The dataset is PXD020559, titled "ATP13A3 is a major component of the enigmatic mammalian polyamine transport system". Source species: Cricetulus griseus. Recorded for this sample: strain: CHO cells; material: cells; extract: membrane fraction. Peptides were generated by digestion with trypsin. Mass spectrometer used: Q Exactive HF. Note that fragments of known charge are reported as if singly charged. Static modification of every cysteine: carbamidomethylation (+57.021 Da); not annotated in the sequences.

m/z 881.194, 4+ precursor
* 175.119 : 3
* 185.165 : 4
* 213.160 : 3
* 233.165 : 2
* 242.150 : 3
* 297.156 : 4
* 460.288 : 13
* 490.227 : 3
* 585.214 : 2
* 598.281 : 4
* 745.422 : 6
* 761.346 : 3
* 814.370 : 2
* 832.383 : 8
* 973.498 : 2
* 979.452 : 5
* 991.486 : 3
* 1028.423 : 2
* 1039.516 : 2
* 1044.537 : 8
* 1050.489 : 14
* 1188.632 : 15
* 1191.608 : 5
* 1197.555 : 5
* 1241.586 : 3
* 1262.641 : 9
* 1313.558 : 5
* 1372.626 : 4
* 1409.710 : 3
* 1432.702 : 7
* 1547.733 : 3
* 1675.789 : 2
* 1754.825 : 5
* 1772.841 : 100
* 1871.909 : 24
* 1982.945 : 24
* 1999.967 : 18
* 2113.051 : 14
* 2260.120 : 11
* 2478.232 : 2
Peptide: VLPAQATEYAFAFIQVPQDEDARTDAVDSVVR (almost certain, 99%)
Molecular formula: C156H241N41O52
Calculated mass: 3520.7474 Da
Intensity explained: 84%
Backbone bonds with an ion: 16 of 31
Order taken from the database: V1-L2, P3-Y9, E20-D21, A22-D25, A26-D28, S29-V31
Labelled peaks:
m/z 1772.841: y16
m/z 1871.909: y17
m/z 1982.945: y18-NH3
m/z 1999.967: y18
m/z 1188.632: y11
m/z 2113.051: y19
m/z 460.288: y4
m/z 2260.120: y20
m/z 1262.641: b12
m/z 1044.537: b10
m/z 1432.702: y13
m/z 745.422: y7
m/z 1191.608: b11
m/z 1754.825: y16-H2O
m/z 185.165: a2
m/z 598.281: int. PAQATE
m/z 297.156: int. PAQ
m/z 1547.733: y14
m/z 242.150: int. IQ
m/z 175.119: y1
m/z 1409.710: b13
m/z 991.486: y18-H2O^2
m/z 213.160: b2
m/z 1675.789: y15
m/z 973.498: b9
m/z 2478.232: y22
m/z 585.214: int. PQDED